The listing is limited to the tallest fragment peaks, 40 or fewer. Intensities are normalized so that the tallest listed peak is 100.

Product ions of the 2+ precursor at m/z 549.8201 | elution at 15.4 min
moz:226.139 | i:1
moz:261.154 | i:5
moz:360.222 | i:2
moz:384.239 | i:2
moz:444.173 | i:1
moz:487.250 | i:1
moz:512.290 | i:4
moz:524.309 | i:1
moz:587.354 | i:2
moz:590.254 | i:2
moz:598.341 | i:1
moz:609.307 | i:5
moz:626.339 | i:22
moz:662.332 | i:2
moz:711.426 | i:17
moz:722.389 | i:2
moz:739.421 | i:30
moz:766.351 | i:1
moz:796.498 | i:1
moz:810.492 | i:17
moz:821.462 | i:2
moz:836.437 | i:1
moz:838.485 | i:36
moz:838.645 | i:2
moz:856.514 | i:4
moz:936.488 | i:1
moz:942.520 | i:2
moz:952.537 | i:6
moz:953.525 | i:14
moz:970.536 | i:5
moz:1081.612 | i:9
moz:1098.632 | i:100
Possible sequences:
1) RQVQNLVNK [0.99]
Modified residues: none | Elemental formula: C46H83N17O14 | Calculated monoisotopic mass: 1097.6305 Da | Precursor mass error: -4.4 ppm | Intensity explained: 84% | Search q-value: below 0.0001 | Protein's organism: Homo sapiens | Precursor neutral mass: 1097.626 Da
Fragment ions:
moz:226.139 | i:1 | annotation:unknown
moz:261.154 | i:5 | annotation:y2
moz:360.222 | i:2 | annotation:y3
moz:384.239 | i:2 | annotation:b3
moz:444.173 | i:1 | annotation:unknown
moz:487.250 | i:1 | annotation:unknown
moz:512.290 | i:4 | annotation:b4
moz:524.309 | i:1 | annotation:unknown
moz:587.354 | i:2 | annotation:y5
moz:590.254 | i:2 | annotation:unknown
moz:598.341 | i:1 | annotation:a5
moz:609.307 | i:5 | annotation:b5-NH3
moz:626.339 | i:22 | annotation:b5
moz:662.332 | i:2 | annotation:unknown
moz:711.426 | i:17 | annotation:a6
moz:722.389 | i:2 | annotation:b6-NH3
moz:739.421 | i:30 | annotation:b6
moz:766.351 | i:1 | annotation:unknown
moz:796.498 | i:1 | annotation:unknown
moz:810.492 | i:17 | annotation:a7
moz:821.462 | i:2 | annotation:b7-NH3
moz:836.437 | i:1 | annotation:unknown
moz:838.485 | i:36 | annotation:b7
moz:838.645 | i:2 | annotation:unknown
moz:856.514 | i:4 | annotation:unknown
moz:936.488 | i:1 | annotation:unknown
moz:942.520 | i:2 | annotation:y8
moz:952.537 | i:6 | annotation:b8
moz:953.525 | i:14 | annotation:unknown
moz:970.536 | i:5 | annotation:unknown
moz:1081.612 | i:9 | annotation:unknown
moz:1098.632 | i:100 | annotation:precursor

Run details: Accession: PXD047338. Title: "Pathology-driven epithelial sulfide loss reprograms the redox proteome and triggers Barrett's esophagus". The material is from Homo sapiens. Sample conditions: material: esophageal biopsy. The peptides come from proteins digested with trypsin. What were the spectra measured on? timsTOF Pro 2.